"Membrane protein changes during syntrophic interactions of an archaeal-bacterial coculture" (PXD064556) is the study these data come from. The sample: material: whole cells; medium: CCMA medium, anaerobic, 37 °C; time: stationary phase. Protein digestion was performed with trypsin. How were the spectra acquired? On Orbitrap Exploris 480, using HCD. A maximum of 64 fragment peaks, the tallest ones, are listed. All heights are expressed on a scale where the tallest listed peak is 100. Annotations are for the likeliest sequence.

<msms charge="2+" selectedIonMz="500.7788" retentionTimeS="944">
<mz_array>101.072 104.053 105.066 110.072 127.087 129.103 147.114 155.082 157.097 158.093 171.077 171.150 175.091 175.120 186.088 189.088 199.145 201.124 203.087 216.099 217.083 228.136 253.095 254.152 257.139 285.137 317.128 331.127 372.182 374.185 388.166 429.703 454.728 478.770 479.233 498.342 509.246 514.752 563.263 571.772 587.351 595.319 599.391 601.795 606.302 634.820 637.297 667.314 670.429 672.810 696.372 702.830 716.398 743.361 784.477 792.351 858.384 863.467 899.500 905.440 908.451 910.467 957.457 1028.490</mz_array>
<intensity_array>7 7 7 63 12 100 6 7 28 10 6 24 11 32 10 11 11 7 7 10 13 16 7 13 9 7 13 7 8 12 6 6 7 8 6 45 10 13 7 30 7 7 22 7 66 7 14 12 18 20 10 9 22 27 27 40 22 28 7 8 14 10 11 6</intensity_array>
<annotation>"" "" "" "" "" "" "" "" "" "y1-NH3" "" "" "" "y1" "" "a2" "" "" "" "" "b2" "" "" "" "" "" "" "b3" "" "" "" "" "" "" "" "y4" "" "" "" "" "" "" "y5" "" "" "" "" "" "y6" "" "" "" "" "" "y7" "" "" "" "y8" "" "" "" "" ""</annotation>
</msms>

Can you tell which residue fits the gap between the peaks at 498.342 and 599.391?
Observed 101.049, residue mass 101.048, matched to threonine (T).

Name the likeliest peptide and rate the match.
TDNATPILR
Confidence: 99%
Competing matches: nothing close
Looks chimeric with: GVAMNAVDHPYGGGR, charge 3, m/z 500.91; its peaks: 157.097 b2 | 228.136 b3 | 509.246 y5 | 606.302 y6 | 743.361 y7 | 858.384 y8 | 957.457 y9 | 1028.490 y10